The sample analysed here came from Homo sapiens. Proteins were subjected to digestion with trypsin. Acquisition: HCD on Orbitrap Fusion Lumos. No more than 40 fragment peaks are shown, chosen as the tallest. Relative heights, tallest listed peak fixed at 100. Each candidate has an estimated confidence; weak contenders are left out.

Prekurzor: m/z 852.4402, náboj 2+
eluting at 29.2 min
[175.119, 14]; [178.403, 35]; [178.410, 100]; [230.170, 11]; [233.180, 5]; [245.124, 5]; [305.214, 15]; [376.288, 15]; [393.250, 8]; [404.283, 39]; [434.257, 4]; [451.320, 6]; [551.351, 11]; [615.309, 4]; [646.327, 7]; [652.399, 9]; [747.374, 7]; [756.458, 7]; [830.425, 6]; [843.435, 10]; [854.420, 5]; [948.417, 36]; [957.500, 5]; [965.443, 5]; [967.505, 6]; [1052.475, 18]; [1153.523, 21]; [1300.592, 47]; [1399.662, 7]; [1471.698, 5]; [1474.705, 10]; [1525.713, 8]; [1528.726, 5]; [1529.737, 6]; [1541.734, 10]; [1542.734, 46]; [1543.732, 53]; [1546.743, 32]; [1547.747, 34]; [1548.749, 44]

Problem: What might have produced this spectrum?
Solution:
#1 (+304.21)-VFTSW(+31.99)TGGGAAASR (fairly high)

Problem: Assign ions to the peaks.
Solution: y1 = 175.119; y2-NH3 = 245.124; whole tag = 305.214; a1 = 376.288; b1 = 404.283; b2 = 551.351; y8 = 646.327; b3 = 652.399; y9 = 747.374; precursor-H2O++ = 843.435; y10-NH3 = 948.417; b5 = 957.500; y10 = 965.443; y11 = 1052.475; y12 = 1153.523; y13 = 1300.592

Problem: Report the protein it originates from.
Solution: Protease 1 (P15636, Achromobacter lyticus), residues 435 to 448.